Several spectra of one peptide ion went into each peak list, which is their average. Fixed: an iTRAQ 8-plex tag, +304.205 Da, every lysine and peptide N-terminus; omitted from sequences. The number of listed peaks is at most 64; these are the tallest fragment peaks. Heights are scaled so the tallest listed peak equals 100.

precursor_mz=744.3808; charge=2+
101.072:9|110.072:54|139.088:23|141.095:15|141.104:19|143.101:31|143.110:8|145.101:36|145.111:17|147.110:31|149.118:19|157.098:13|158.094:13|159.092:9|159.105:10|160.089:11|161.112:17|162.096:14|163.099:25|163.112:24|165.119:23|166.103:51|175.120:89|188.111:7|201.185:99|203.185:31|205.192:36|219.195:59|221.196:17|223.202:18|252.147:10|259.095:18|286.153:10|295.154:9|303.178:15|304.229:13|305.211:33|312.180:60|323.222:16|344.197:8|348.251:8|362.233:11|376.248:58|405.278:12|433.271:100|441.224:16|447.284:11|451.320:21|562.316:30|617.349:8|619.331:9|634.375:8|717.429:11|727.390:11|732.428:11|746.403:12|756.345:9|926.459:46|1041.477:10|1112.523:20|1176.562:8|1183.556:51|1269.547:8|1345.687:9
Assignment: AADGLWEEHR
ID confidence: almost certain
Modified residues: only the fixed ones
Calculated mass: 1486.7471 Da
Source protein: NAD-dependent protein deacylase (cobB, P75960)
Protein positions: 62-71
Stretches of unproven order: W6-E7
Annotated peaks:
| m/z | ion |
|---|---|
| 110.072 | imm(H) |
| 158.094 | y1-NH3+ |
| 159.092 | imm(W) |
| 175.120 | y1+ |
| 295.154 | y2-NH3+ |
| 305.211 | intact tag |
| 312.180 | y2+ |
| 348.251 | a1+ |
| 376.248 | b1+ |
| 441.224 | y3+ |
| 447.284 | b2+ |
| 562.316 | b3+ |
| 619.331 | b4+ |
| 732.428 | b5+ |
| 756.345 | y5+ |
| 926.459 | y7+ |
| 1041.477 | y8+ |
| 1112.523 | y9+ |
| 1176.562 | b8+ |

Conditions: Sample species: Escherichia coli. Tandem mass spectra were obtained by HCD.